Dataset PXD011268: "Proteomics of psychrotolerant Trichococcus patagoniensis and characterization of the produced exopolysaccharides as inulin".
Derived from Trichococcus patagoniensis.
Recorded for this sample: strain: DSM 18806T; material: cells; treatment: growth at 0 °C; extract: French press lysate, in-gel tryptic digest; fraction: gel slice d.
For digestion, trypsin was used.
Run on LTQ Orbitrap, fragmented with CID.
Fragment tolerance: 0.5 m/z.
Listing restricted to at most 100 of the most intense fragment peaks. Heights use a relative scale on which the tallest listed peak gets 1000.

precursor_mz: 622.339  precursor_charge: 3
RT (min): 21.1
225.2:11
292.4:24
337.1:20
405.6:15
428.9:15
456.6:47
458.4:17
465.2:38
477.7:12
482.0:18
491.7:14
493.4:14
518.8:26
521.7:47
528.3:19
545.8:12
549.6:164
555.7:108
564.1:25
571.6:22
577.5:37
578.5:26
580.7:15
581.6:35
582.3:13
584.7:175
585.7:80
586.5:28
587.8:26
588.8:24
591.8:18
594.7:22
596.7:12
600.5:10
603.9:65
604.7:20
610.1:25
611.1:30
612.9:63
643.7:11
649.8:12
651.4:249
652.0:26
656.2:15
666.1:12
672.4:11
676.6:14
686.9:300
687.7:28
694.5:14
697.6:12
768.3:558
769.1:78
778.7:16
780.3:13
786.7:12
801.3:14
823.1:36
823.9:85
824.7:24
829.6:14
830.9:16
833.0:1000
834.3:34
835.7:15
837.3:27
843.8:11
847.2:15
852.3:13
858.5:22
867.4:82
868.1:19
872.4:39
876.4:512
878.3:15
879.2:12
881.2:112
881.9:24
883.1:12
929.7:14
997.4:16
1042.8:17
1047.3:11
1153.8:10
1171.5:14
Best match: LSEYAMQLQEKQKLR
Confidence: almost certain, 99%
Alternatives: none
Mods: none
Elemental formula: C81H137N23O25S
Backbone bonds with an ion: 5 of 14
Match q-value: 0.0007
Protein: Small ribosomal subunit protein uS4 (rpsD, A0A2T5IR70)
Protein positions: 44-58
Ions assigned: 651.4 [y10(2+)], 686.9 [y11(2+)], 768.3 [y12(2+)], 833.0 [y13(2+)], 555.7 [y13(3+)], 876.4 [y14(2+)], 584.7 [y14(3+)], 564.1 [b5], 823.9 [y13-H2O(2+)], 867.4 [y14-H2O(2+)]